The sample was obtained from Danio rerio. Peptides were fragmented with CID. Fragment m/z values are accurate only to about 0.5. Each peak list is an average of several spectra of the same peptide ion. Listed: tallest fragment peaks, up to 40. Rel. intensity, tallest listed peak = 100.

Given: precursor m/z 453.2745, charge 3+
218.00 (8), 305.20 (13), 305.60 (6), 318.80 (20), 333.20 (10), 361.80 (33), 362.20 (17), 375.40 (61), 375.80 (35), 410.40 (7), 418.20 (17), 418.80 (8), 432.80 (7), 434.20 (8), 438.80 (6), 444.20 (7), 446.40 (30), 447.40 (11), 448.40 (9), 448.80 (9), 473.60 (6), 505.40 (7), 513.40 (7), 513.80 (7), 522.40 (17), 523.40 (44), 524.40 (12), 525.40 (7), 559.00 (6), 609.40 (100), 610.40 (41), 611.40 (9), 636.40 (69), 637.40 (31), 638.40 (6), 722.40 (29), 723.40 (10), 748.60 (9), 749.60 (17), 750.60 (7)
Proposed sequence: IGAPALLLYIDAK (secure)
Mods: none
Chemical formula: C65H108N14O17
Intensity explained: 76%
Cleavages seen: 7 of 12
Peak annotations:
  305.20 y5²⁺
  318.80 b7²⁺
  333.20 y3
  361.80 y6²⁺
  375.40 b8²⁺
  410.40 b5
  418.20 y7²⁺
  446.40 y4
  447.40 y4 isotope
  505.40 b6-H2O
  513.40 b10²⁺
  523.40 b6
  524.40 b6 isotope
  559.00 y10²⁺
  609.40 y5
  610.40 y5 isotope
  636.40 b7
  637.40 b7 isotope
  722.40 y6
  723.40 y6 isotope
  749.60 b8
  750.60 b8 isotope